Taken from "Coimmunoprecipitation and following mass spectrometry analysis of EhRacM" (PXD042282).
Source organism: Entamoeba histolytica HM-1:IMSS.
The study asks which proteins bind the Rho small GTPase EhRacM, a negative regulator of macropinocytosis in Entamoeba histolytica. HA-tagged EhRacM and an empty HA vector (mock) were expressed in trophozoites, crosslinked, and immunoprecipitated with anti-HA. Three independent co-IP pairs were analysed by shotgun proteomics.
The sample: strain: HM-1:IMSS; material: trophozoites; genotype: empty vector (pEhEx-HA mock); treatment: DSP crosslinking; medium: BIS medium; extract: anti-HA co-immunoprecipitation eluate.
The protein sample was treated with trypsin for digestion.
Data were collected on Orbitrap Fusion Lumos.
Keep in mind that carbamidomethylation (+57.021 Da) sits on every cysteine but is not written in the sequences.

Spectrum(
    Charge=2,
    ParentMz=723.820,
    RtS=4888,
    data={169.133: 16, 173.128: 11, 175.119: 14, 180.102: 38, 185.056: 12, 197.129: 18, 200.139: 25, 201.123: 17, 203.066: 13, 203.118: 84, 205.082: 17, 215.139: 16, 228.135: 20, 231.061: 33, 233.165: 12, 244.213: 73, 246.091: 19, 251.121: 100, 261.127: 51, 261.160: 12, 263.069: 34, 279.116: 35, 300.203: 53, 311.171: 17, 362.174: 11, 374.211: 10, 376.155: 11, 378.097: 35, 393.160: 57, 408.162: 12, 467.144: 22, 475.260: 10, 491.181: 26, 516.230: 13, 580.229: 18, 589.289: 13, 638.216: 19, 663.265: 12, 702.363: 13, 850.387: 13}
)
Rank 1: FMNLTLM[Oxidation]LM[Oxidation]DDA 90%
Modifications: oxidation on M7 and oxidation on M9
Monoisotopic mass: 1445.6241 Da
Matched intensity: 40%
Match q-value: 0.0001
Protein match: Grainin 1 (EHI_167300, C4MAF9)
Taxon: Entamoeba histolytica
Residues the ladder does not order: F1-M2, L4-M7, M9-D10, D11-A12
Ion assignments:
ion	m/z
y2	205.082
a2	251.121
b2	279.116
TLM[Oxidation] internal	362.174
LM[Oxidation]L internal	374.211
LM[Oxidation]D internal	376.155
M[Oxidation]DD internal	378.097
b3	393.160
M[Oxidation]LM[Oxidation] internal	408.162
y4	467.144
LTLM[Oxidation] internal	475.260
LM[Oxidation]DD internal	491.181
y5-CH4SO	516.230
y5	580.229
y6-CH4SO	663.265
b6-H2O	702.363
b7-NH3	850.387